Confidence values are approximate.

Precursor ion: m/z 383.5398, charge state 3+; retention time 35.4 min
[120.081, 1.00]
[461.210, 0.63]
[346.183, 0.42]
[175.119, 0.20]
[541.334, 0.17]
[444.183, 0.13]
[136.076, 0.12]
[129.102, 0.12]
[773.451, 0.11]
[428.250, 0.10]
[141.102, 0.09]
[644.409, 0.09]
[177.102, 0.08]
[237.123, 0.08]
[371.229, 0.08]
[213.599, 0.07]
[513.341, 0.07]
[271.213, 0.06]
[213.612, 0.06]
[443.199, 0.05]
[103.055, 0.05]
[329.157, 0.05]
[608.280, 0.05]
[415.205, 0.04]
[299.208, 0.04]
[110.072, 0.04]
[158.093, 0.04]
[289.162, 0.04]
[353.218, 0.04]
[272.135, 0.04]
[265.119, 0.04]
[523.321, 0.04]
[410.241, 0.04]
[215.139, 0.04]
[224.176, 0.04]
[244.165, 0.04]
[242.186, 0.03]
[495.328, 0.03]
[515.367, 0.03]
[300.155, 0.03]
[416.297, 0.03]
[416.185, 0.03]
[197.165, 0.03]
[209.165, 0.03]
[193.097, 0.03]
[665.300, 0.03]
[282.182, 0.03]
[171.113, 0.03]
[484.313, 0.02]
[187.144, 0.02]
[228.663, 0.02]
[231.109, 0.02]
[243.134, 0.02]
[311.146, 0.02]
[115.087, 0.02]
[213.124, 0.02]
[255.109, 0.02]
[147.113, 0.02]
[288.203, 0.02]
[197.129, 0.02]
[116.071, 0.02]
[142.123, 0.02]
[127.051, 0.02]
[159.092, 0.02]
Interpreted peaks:
- immonium F, 120.081
- y1-17, 158.093
- internal IG, 171.113
- y1, 175.119
- internal LE-28, 215.139
- b2-18, 224.176
- y4(2+), 231.109
- b2, 242.186
- internal LE, 243.134
- y2-17, 272.135
- y2, 289.162
- internal EIG, 300.155
- y3-17, 329.157
- y3, 346.183
- b3-18, 353.218
- b3, 371.229
- y4-18, 443.199
- y4-17, 444.183
- y4, 461.210
- b4, 484.313
- a5, 513.341
- b5-18, 523.321
- b5, 541.334
- y5, 608.280
- y6, 665.300
Putative IDs:
- KLEIGFN(deam)GNR	99%
PTMs: deamidation on N7; Formula: C50H81N15O16; Calculated mass: 1147.5986 Da; Error: -0.9 ppm; Explained intensity: 65%; Cleavages seen: 8 of 9; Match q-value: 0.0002; Organism: Homo sapiens; Order taken from the database: K1-L2

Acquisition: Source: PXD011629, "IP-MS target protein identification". Sample details: material: SDS-PAGE gel band of immunoprecipitate; treatment: immunoprecipitation with monoclonal antibody; extract: antibody pull-down, in-gel digest. Enzymatic digestion was performed using trypsin. Fragmentation used: HCD.